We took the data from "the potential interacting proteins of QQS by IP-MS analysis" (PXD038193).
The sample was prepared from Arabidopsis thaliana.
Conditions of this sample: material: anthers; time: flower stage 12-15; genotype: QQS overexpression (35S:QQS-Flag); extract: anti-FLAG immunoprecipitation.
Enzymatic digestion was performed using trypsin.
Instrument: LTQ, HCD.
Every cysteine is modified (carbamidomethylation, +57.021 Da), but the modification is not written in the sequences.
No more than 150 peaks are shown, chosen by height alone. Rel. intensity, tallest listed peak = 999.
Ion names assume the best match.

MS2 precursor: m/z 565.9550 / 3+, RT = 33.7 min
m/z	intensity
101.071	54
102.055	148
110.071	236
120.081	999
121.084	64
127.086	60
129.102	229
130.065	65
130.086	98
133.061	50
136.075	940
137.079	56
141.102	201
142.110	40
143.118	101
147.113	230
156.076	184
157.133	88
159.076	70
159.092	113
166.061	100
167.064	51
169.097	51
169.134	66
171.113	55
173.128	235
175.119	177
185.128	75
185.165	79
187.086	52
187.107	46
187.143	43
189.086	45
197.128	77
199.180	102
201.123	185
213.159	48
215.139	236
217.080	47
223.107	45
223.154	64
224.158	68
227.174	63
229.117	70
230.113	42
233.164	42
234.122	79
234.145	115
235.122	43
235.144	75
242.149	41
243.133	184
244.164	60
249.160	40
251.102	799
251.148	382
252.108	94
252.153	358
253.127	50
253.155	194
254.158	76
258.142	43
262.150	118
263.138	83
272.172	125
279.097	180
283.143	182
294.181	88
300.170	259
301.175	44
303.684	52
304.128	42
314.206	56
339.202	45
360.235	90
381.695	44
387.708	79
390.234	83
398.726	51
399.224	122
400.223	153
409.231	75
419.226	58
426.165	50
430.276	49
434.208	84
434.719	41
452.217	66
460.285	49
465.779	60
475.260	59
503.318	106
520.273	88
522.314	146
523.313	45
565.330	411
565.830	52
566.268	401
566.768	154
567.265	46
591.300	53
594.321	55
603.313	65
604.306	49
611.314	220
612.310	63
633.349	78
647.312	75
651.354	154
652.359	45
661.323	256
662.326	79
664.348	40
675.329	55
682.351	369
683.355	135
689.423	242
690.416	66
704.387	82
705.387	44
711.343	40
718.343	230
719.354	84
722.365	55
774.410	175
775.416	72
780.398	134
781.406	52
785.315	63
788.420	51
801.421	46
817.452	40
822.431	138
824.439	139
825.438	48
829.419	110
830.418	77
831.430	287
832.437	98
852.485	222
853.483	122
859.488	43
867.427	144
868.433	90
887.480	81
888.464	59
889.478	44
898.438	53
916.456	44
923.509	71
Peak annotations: 156.076 y1 +H, 253.127 y2 +P, 409.231 y3 +R, 522.314 y4 +L, 651.354 y5 +E, 780.398 y6 +E, 867.427 y7 +S, 611.314 b5, 682.351 b6 +A, 829.419 b7 +F, 916.456 b8 +S, 722.365 b12++, 633.349 y5-H2O, 381.695 y6-H2O++, 898.438 b8-H2O, 801.421 a7, 102.055 imm E, 110.071 imm H, 120.081 imm F, 121.084 imm F iso1, 523.313 y4 iso1, 652.359 y5 iso1, 683.355 b6 iso1, 781.406 y6 iso1, 830.418 b7 iso1, 868.433 y7 iso1
Ranking:
#1 RPEIDAFSEELRPH [0.99]
PTMs: none; Monoisotopic mass: 1694.8376 Da; Precursor error: +3.3 ppm; Explained intensity: 21%; Backbone bonds with an ion: 9 of 13; Measured neutral mass: 1694.843 Da; Specificity: one end was not made by the enzyme